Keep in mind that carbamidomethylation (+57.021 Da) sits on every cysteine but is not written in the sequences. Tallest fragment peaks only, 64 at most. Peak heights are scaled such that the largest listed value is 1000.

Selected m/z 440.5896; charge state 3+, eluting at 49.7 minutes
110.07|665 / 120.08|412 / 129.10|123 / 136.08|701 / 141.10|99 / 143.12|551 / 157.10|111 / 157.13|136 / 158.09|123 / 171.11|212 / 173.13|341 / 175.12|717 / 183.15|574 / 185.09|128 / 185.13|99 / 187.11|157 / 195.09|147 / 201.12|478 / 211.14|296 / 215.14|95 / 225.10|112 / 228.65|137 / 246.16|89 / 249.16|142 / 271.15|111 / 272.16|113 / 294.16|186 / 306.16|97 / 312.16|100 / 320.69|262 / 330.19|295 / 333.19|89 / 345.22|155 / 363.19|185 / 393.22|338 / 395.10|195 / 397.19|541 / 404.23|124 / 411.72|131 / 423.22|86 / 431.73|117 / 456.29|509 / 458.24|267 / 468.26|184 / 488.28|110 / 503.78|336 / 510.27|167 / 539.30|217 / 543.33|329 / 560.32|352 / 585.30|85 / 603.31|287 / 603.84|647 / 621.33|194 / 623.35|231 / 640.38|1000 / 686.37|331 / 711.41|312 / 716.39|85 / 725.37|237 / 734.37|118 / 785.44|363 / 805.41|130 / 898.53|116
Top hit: ISLAIAHRPGER
Chance of being right: 0.99
Mass error: +0.0 ppm
Backbone bonds with an ion: 7 of 11
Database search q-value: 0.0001
Taxon: Mycobacterium tuberculosis
Precursor neutral mass: 1318.747 Da
Residues the ladder does not order: A6-R8, P9-E11
Fragment ions:
m/z 175.12: y1
m/z 458.24: y4
m/z 411.72: y7^2
m/z 468.26: y8^2
m/z 503.78: y9^2
m/z 560.32: y10^2
m/z 603.84: y11^2
m/z 201.12: b2
m/z 158.09: y1-NH3
m/z 734.37: y6-NH3
m/z 805.41: y7-NH3
m/z 173.13: a2
m/z 272.16: int SLA
m/z 393.22: int AIAH
m/z 110.07: Imm-H
Probably mixed in: VSHPIVFGHAVR/3 at m/z 440.25, with b2 187.11, y3 345.22, y5 539.30, y6 686.37, y7 785.44, y8 898.53

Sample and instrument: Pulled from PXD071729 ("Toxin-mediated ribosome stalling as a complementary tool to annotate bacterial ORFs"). The sample was obtained from Mycobacterium tuberculosis H37Rv. The proteins were cleaved with trypsin. Mass spectrometer used: Orbitrap Eclipse.